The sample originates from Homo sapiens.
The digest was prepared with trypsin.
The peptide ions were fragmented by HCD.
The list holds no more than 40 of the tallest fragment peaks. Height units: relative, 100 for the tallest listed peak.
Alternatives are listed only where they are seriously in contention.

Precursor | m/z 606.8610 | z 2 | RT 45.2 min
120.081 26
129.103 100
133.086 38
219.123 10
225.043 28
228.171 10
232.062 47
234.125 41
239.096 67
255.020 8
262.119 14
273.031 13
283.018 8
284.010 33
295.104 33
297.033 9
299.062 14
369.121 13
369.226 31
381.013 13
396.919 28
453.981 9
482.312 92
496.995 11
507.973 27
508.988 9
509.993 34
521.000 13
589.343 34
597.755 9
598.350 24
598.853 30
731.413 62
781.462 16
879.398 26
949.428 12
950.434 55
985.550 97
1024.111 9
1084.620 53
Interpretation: KVGFALDLPPR [confident, 99%]
PTMs: none
Molecular formula: C57H93N15O14
Monoisotopic mass: 1211.7026 Da
Precursor error: +4.0 ppm
Bond coverage: 5 of 10
Organism: Homo sapiens
Stretches of unproven order: G3-F4, A5-D7, P9-R11
Matched peaks:
120.081 26 immonium F
129.103 100 n/a
133.086 38 n/a
219.123 10 n/a
225.043 28 n/a
228.171 10 b2
232.062 47 n/a
234.125 41 n/a
239.096 67 n/a
255.020 8 n/a
262.119 14 n/a
273.031 13 n/a
283.018 8 n/a
284.010 33 n/a
295.104 33 n/a
297.033 9 n/a
299.062 14 n/a
369.121 13 n/a
369.226 31 y3
381.013 13 n/a
396.919 28 n/a
453.981 9 n/a
482.312 92 y4
496.995 11 n/a
507.973 27 n/a
508.988 9 n/a
509.993 34 n/a
521.000 13 n/a
589.343 34 n/a
597.755 9 n/a
598.350 24 prec-NH3++
598.853 30 prec-NH3++ isotope
731.413 62 b7
781.462 16 y7
879.398 26 n/a
949.428 12 n/a
950.434 55 n/a
985.550 97 y9
1024.111 9 n/a
1084.620 53 y10